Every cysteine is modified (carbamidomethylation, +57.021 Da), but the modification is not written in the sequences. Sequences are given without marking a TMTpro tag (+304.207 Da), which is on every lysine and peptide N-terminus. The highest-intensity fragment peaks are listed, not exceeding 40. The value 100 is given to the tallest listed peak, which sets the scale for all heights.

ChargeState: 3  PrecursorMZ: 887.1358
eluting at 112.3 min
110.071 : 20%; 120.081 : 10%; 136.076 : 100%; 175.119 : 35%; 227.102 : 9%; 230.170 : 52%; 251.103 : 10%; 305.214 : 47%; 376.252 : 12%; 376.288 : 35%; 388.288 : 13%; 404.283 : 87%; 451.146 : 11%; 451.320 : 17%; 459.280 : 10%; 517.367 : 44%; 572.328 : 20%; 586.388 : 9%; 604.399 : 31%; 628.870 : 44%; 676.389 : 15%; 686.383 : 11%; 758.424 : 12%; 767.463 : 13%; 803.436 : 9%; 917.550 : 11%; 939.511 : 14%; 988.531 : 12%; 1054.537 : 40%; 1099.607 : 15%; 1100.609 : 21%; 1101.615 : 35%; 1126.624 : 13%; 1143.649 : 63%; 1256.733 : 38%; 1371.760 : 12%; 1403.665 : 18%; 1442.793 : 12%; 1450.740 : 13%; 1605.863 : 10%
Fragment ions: immonium F (120.081); immonium Y (136.076); y1 (175.119); internal PE (227.102); internal SY (251.103); tag ion (305.214); a1 (376.288); b1 (404.283); internal YGDD (451.146); y4++ (459.280); b2 (517.367); y6++ (572.328); b3-H2O (586.388); b3 (604.399); y7++ (628.870); y8++ (686.383); b4 (767.463); y10++ (803.436); y4 (917.550); b6 (939.511); b7 (1054.537); y6-NH3 (1126.624); y6 (1143.649); y7 (1256.733); y8 (1371.760); b10 (1403.665); y9 (1442.793); y10 (1605.863)
Possible identities:
1. VISYGDDYADLPEYFKR (0.99)
Mods: only the fixed ones
Molecular formula: C111[13C]14H185N23[15N]4O36
Bond coverage: 12 of 16
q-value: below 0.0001
Protein match: Protein FAM118B (FAM118B, Q9BPY3)
Protein's organism: Homo sapiens
Neutral mass: 2658.386 Da
Order taken from the database: G5-D6, P12-E13, Y14-K16

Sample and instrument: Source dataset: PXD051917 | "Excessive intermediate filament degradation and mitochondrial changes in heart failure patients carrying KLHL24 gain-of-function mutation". Source species: Homo sapiens. Digestion: trypsin. Fragment spectra were generated by HCD and measured on Orbitrap Exploris 480.